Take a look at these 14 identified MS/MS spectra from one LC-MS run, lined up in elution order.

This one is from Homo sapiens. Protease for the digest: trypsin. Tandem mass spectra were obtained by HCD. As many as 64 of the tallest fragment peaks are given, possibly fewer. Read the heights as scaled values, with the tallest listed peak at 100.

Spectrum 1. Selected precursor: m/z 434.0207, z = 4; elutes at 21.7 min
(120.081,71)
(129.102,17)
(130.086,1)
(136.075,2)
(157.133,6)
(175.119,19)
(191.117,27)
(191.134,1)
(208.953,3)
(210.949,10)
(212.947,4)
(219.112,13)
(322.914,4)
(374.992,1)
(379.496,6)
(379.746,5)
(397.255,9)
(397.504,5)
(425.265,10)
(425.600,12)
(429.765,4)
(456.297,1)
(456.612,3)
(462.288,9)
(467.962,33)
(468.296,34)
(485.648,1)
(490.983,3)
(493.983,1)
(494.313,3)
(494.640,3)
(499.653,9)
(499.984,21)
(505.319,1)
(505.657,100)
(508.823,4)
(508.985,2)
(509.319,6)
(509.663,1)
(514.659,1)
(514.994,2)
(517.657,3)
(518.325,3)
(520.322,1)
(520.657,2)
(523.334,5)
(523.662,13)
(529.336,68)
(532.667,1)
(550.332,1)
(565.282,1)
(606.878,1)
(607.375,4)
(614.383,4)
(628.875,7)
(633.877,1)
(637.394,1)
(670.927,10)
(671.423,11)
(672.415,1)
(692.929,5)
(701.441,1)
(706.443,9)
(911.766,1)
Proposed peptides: {"FALKTRSQITKRKR": "90%"}
Fragment assignments: 120.08 imm. F, 175.12 y1, 191.12 a2, 219.11 b2, 379.50 y12(4+), 379.75 y12(4+) iso1, 397.26 y13(4+), 397.50 y13(4+) iso1, 425.27 y10(3+), 425.60 y10(3+) iso1, 429.77 precursor-NH3(4+), 456.30 y7-H2O(2+), 467.96 y11(3+), 468.30 y11(3+) iso1, 505.66 y12(3+), 508.82 y8(2+), 520.32 b13(3+), 520.66 b13(3+) iso1, 529.34 y13(3+), 628.88 b11-H2O(2+), 637.39 y10(2+), 671.42 y5-NH3, 692.93 y11-NH3(2+), 701.44 y11(2+)

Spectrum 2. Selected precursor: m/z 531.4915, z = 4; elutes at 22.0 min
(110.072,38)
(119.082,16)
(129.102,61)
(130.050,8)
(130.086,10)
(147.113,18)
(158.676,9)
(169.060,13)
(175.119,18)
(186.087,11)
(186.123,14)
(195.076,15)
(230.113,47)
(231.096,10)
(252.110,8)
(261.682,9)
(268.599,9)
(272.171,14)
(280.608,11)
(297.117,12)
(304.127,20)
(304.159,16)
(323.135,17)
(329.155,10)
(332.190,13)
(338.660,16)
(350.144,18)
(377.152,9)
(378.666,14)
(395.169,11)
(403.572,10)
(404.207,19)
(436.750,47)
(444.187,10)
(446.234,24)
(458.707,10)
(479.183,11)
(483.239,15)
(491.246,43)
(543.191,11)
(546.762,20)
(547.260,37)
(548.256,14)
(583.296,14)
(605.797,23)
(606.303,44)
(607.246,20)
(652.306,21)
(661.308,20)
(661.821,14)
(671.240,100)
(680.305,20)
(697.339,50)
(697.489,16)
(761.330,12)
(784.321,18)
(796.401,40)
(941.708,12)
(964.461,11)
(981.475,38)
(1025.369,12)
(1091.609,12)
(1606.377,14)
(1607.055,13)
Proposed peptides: {"M(+15.99)EHEQIETQGQVNHNGQK": "99%"}
Fragment assignments: 110.07 imm. H, 129.10 y1-H2O, 130.09 y1-NH3, 147.11 y1, 186.09 int QG, 230.11 int TQ, 231.10 int ET, 252.11 int NH, 332.19 y3, 350.14 b3-CH4SO, 395.17 int HEQ, 404.21 y11(3+), 446.23 y4, 491.25 y9(2+), 543.19 b4, 546.76 y10-NH3(2+), 583.30 y5, 605.80 y11(2+), 607.25 b5-CH4SO, 661.31 y12-H2O(2+), 661.82 y12-NH3(2+), 671.24 b5, 680.31 y6-NH3, 697.34 y6, 784.32 b6, 796.40 y7, 964.46 y9-NH3, 981.48 y9

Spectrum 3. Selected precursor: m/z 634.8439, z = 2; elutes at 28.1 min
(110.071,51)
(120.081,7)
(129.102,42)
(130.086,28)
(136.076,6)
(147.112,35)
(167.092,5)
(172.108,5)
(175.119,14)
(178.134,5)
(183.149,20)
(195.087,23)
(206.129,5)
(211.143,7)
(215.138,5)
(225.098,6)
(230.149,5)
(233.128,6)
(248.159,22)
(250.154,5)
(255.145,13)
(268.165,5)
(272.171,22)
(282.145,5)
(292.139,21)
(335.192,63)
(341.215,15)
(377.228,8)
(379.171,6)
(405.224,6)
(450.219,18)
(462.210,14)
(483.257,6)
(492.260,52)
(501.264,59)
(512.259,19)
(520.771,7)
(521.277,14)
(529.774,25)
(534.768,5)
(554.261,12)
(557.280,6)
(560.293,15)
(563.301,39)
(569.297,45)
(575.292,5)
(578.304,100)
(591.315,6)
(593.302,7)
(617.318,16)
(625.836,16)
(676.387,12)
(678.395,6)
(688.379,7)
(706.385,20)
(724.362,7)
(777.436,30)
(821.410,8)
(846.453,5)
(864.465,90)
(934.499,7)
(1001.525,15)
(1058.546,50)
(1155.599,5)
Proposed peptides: {"LPGHSTILN(+0.98)STK": "99%"}
Fragment assignments: 110.07 imm. H, 129.10 y1-H2O, 130.09 y1-NH3, 147.11 y1, 167.09 int GH-CO, 183.15 a2, 195.09 int GH, 211.14 b2, 215.14 int TI, 225.10 int HS, 230.15 y2-H2O, 248.16 y2, 250.15 b3-H2O, 268.17 b3, 292.14 int PGH, 335.19 y3, 377.23 a4, 379.17 int PGHS, 405.22 b4, 450.22 y4, 492.26 b5, 501.26 y9(2+), 520.77 y10-H2O(2+), 529.77 y10(2+), 563.30 y5, 569.30 y11-H2O(2+), 575.29 b6-H2O, 578.30 y11(2+), 593.30 b6, 625.84 precursor-H2O(2+), 676.39 y6, 678.40 a7, 688.38 b7-H2O, 706.39 b7, 777.44 y7, 846.45 y8-H2O, 864.47 y8, 934.50 b9, 1001.53 y9, 1058.55 y10, 1155.60 y11

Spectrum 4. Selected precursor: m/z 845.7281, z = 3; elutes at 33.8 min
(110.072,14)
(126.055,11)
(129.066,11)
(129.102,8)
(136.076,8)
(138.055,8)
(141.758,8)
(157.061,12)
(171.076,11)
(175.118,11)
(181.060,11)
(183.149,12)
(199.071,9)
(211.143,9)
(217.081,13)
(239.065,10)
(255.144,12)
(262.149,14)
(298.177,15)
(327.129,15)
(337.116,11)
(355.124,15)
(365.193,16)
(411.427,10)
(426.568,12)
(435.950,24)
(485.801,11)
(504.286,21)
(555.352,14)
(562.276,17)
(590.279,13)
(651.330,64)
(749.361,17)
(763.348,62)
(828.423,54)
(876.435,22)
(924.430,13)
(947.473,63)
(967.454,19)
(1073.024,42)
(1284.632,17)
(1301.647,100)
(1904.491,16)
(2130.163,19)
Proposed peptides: {"ESSSPLSSNQSEPGSIALNSYHSR as its M+1 isotope": "85%"}
Fragment assignments: 110.07 imm. H, 136.08 imm. Y, 175.12 y1, 183.15 int PL-CO, 199.07 b2-H2O, 211.14 int PL, 217.08 b2, 262.15 y2, 298.18 int SPL, 562.28 y4, 651.33 y12(2+), 763.35 y6, 876.44 y7, 947.47 y8, 967.45 y18(2+), 1284.63 y12-NH3, 1301.65 y12

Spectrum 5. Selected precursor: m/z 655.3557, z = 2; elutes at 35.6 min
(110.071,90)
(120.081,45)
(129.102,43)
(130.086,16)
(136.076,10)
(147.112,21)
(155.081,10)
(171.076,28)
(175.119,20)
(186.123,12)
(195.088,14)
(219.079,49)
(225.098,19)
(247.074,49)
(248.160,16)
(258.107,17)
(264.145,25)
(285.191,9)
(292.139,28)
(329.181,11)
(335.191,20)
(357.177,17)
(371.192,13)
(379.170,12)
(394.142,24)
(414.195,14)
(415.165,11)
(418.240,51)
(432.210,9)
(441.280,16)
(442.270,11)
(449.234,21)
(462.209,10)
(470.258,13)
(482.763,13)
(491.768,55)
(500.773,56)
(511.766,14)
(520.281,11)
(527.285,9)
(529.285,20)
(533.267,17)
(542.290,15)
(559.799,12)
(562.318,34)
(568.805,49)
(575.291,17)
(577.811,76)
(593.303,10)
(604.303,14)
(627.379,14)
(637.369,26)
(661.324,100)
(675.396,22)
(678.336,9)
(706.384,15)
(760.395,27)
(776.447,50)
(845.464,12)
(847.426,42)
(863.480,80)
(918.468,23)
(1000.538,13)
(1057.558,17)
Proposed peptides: {"(+42.01)-LPGHSTILNSTK": "99%"}
Fragment assignments: 110.07 imm. H, 129.10 y1-H2O, 130.09 y1-NH3, 147.11 y1, 155.08 int PG, 195.09 int GH, 225.10 int HS, 248.16 y2, 292.14 int PGH, 335.19 y3, 379.17 int PGHS, 432.21 y4-NH3, 449.23 y4, 491.77 y9-H2O(2+), 500.77 y9(2+), 520.28 y10-H2O(2+), 529.29 y10(2+), 562.32 y5, 568.81 y11-H2O(2+), 577.81 y11(2+), 593.30 int PGHSTI, 675.40 y6, 776.45 y7, 845.46 y8-H2O, 863.48 y8, 1000.54 y9, 1057.56 y10

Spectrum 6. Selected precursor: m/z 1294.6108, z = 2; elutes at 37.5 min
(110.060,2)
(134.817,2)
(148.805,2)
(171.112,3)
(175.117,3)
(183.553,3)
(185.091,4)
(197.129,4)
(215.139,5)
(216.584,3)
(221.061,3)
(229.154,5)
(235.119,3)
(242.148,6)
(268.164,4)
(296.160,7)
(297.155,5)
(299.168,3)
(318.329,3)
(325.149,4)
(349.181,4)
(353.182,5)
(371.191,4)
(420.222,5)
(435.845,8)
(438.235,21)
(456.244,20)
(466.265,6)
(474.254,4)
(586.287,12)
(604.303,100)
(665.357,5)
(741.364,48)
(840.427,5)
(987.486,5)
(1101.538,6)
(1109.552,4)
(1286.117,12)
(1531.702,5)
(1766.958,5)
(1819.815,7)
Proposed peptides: {"ELAGLQASGTEAETENFVHPTGSSR": "90%"}
Fragment assignments: 171.11 int GL, 175.12 y1, 215.14 a2, 235.12 int HP, 242.15 int LQ, 296.16 b3-H2O, 299.17 int GLQ, 349.18 y3, 353.18 b4-H2O, 371.19 b4, 466.27 b5-H2O, 586.29 y6-H2O, 604.30 y6, 665.36 b7-H2O, 741.36 y7, 840.43 y8, 987.49 y9, 1101.54 y10, 1531.70 y14

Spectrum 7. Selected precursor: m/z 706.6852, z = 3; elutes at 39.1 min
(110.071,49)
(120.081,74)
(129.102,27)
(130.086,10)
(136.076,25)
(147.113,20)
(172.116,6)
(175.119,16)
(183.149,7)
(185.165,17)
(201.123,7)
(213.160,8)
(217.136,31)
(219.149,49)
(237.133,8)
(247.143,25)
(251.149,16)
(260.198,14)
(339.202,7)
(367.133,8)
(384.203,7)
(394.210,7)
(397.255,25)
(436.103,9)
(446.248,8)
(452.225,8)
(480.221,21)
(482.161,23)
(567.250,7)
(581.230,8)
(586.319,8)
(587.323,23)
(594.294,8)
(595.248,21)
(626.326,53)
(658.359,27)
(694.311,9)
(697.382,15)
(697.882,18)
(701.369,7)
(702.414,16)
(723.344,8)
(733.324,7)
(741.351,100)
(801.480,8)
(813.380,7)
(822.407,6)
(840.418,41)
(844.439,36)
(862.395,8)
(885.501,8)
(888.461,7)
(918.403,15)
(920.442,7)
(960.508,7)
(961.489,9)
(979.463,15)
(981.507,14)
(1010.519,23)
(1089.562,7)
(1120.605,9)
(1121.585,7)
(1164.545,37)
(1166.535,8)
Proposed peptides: {"VFFVHEGYQGLVDGGDHIK as its M+1 isotope": "90%"}
Fragment assignments: 110.07 imm. H, 120.08 imm. F, 129.10 y1-H2O, 130.09 y1-NH3, 136.08 imm. Y, 147.11 y1, 185.17 int LV-CO, 213.16 int LV, 219.15 a2, 237.13 int VH, 247.14 b2, 251.15 int HI, 260.20 y2, 367.13 int GGDH, 384.20 int FVH, 394.21 b3, 397.26 y3, 626.33 y6, 723.34 y7-H2O, 741.35 y7, 822.41 y8-H2O, 840.42 y8, 979.46 b8, 1010.52 y10, 1164.55 b10

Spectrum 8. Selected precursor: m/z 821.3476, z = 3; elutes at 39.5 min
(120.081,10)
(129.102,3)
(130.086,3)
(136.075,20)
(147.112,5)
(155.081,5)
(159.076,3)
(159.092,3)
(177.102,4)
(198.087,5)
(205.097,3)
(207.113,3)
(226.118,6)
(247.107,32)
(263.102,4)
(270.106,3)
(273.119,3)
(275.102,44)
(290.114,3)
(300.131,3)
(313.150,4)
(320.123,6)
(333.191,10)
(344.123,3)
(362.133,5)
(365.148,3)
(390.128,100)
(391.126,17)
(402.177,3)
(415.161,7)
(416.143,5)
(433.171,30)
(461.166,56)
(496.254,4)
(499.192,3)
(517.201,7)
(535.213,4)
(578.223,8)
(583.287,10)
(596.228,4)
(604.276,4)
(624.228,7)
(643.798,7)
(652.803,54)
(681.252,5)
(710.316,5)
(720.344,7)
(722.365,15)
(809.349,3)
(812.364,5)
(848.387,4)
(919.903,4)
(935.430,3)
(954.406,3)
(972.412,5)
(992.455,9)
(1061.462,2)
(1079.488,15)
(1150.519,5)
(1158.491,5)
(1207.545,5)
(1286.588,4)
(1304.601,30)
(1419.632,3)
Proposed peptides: {"(-17.03)-QYDAYGSAGFDPGASGSQHSYWK": "99%"}
Fragment assignments: 120.08 imm. F, 129.10 y1-H2O, 130.09 y1-NH3, 136.08 imm. Y, 147.11 y1, 155.08 int PG, 159.08 int SA, 159.09 imm. W, 177.10 int GF-CO, 205.10 int GF, 226.12 int PGA, 247.11 a2, 263.10 int FD, 270.11 int DPG, 273.12 int GSQ, 275.10 b2, 313.15 int PGAS, 320.12 int GFD, 333.19 y2, 362.13 a3, 390.13 b3, 433.17 a4, 461.17 b4, 496.25 y3, 583.29 y4, 604.28 y11(2+), 624.23 b5, 643.80 y12-H2O(2+), 652.80 y12(2+), 681.25 b6, 710.32 y13(2+), 720.34 y5, 812.36 y15(2+), 919.90 y18(2+), 935.43 y7, 992.46 y8, 1079.49 y9, 1150.52 y10, 1207.55 y11, 1286.59 y12-H2O, 1304.60 y12, 1419.63 y13

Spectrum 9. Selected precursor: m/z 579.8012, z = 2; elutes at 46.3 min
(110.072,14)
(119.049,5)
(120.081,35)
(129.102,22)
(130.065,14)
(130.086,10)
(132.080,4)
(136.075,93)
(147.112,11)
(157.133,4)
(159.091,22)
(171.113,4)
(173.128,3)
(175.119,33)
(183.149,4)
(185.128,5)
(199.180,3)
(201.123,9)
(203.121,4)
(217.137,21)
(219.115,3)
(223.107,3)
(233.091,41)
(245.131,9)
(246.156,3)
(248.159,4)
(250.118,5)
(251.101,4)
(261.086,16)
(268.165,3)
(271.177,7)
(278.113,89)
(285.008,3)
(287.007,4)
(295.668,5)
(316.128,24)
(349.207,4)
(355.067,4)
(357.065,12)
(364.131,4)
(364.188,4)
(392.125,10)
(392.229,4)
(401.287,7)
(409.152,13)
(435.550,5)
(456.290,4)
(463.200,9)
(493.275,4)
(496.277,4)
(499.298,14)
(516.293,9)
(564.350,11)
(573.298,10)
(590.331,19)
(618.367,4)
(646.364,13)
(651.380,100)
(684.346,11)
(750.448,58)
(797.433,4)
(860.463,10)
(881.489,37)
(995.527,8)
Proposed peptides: {"YNMVSYLLR": "99%"}
Fragment assignments: 136.08 imm. Y, 175.12 y1, 223.11 int SY-CO, 233.09 int SY-H2O, 250.12 a2, 251.10 int SY, 261.09 b2-NH3, 271.18 y2-NH3, 278.11 b2, 364.19 int SYL, 392.13 b3-NH3, 401.29 y3, 409.15 b3, 564.35 y4, 651.38 y5, 750.45 y6, 881.49 y7, 995.53 y8

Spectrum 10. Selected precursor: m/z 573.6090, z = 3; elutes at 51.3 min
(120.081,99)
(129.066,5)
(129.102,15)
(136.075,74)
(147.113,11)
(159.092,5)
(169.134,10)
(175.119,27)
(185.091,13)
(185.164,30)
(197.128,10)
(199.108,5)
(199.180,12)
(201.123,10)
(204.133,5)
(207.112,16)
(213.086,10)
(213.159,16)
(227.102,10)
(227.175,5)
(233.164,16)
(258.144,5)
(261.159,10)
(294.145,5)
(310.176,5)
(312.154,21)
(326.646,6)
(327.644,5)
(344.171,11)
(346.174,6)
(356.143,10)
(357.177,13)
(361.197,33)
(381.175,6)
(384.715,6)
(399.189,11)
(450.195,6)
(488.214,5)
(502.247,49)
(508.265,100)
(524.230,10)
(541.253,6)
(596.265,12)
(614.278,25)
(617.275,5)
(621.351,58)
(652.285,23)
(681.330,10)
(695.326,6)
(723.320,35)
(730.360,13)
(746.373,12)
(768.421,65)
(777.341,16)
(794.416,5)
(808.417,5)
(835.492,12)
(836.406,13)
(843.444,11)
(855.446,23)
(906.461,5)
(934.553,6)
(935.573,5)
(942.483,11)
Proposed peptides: {"DPVSSQYSSFLFWR": "99%"}
Fragment assignments: 120.08 imm. F, 136.08 imm. Y, 159.09 imm. W, 169.13 int PV-CO, 175.12 y1, 185.09 a2, 197.13 int PV, 213.09 b2, 233.16 int FL-CO, 261.16 int FL, 294.15 b3-H2O, 312.15 b3, 344.17 y2-NH3, 361.20 y2, 381.18 b4-H2O, 384.72 y5(2+), 399.19 b4, 508.27 y3, 596.27 b6-H2O, 614.28 b6, 621.35 y4, 695.33 y11-H2O(2+), 768.42 y5, 777.34 b7, 855.45 y6, 942.48 y7

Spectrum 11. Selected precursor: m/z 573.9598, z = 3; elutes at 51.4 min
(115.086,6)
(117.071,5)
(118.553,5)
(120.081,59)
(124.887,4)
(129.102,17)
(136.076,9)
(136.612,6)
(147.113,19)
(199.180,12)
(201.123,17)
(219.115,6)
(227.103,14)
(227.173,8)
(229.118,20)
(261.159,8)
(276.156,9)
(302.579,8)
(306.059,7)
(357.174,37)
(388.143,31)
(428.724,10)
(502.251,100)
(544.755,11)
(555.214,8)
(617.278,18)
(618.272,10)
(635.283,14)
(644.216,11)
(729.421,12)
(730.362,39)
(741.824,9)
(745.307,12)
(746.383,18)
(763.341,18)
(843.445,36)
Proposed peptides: {"VEQMFQILLDPEEK as its M+1 isotope": "90%"}
Fragment assignments: 120.08 imm. F, 129.10 y1-H2O, 147.11 y1, 201.12 a2, 227.10 int PE, 229.12 b2, 276.16 y2, 357.17 b3, 502.25 y4, 617.28 y5, 635.28 b5, 730.36 y6, 763.34 b6, 843.45 y7

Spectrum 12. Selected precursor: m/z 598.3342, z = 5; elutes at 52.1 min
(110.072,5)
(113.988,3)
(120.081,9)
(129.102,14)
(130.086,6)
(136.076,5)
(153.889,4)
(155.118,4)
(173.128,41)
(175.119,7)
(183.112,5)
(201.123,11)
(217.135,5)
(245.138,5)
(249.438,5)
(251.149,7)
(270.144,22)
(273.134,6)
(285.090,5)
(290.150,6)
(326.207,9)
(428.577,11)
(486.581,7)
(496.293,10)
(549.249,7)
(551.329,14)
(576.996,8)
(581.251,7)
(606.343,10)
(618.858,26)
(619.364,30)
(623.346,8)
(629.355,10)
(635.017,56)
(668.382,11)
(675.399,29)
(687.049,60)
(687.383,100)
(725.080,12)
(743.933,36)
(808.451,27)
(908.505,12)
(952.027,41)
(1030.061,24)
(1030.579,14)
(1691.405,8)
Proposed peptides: {"LSSLGGVNSLGVSSLEHITHSLLGRPLSR as its M+1 isotope": "90%"}
Fragment assignments: 110.07 imm. H, 173.13 a2, 175.12 y1, 183.11 b2-H2O, 201.12 b2, 251.15 int HI, 270.14 b3-H2O, 496.29 y13(3+), 577.00 y15(3+), 618.86 y11(2+), 619.36 y11(2+) iso1, 635.02 y17(3+), 668.38 y6-NH3, 675.40 y12(2+), 687.05 y19(3+), 687.38 y19(3+) iso1, 743.93 y13(2+), 808.45 y14(2+), 908.51 y16(2+), 952.03 y17(2+), 1030.06 y19(2+)

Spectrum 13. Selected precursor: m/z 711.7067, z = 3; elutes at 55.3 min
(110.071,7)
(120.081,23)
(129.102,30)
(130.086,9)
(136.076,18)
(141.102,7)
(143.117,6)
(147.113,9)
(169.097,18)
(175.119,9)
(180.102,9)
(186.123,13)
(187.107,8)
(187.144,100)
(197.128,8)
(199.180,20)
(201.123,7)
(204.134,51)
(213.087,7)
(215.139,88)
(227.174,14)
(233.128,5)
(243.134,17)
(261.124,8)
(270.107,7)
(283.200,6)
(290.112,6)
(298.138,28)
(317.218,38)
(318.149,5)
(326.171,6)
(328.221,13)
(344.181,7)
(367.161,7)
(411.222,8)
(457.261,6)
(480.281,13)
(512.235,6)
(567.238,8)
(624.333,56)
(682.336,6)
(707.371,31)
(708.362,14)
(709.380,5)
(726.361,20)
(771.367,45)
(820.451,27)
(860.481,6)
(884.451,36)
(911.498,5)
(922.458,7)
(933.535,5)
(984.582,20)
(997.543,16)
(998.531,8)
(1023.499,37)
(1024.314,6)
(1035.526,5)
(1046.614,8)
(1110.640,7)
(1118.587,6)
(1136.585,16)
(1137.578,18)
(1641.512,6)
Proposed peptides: {"TLLEGPDPAELLLM(+15.99)GSYLGK": "99%"}
Fragment assignments: 129.10 y1-H2O, 130.09 y1-NH3, 136.08 imm. Y, 141.10 int PA-CO, 147.11 y1, 169.10 int PA, 186.12 y2-H2O, 187.11 y2-NH3, 187.14 a2, 197.13 b2-H2O, 199.18 int LL-CO, 204.13 y2, 213.09 int PD, 215.14 b2, 227.17 int LL, 243.13 int LE, 261.12 int LM(+15.99), 270.11 int GPD, 298.14 int PAE, 317.22 y3, 318.15 int LM(+15.99)G, 328.22 b3, 367.16 int GPDP, 411.22 int PAEL, 457.26 b4, 480.28 y4, 624.33 y6, 707.37 y7-CH4SO, 708.36 b7-H2O, 726.36 b7, 771.37 y7, 820.45 y8-CH4SO, 884.45 y8, 933.54 y9-CH4SO, 997.54 y9, 1023.50 b10, 1118.59 b11-H2O, 1136.59 b11

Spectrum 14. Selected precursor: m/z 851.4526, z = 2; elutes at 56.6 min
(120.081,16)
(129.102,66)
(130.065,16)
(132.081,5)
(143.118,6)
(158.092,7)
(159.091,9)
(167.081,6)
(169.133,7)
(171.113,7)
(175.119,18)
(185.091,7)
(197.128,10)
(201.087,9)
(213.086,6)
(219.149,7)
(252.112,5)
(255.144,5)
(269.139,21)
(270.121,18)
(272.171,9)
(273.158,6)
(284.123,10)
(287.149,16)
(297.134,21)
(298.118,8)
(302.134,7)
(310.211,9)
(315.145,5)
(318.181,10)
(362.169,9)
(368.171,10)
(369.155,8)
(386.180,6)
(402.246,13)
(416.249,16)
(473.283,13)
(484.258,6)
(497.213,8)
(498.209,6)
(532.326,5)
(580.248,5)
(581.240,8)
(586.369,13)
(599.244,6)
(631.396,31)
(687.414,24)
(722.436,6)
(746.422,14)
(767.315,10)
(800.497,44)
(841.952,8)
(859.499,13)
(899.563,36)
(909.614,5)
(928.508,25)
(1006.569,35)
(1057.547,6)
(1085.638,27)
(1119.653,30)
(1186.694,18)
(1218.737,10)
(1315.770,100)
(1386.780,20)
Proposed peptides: {"QWAETWVLTLAGVAR as its M+1 isotope": "90%"}
Fragment assignments: 158.09 y1-NH3, 159.09 imm. W, 175.12 y1, 284.12 int AET-H2O, 287.15 a2, 297.13 b2-H2O, 298.12 b2-NH3, 302.13 int AET, 315.15 b2, 368.17 b3-H2O, 369.16 b3-NH3, 386.18 b3, 402.25 y4, 473.28 y5, 497.21 b4-H2O, 586.37 y6, 599.24 b5-NH3, 687.41 y7, 800.50 y8, 841.95 precursor-H2O(2+), 899.56 y9, 1085.64 y10, 1186.69 y11, 1386.78 y13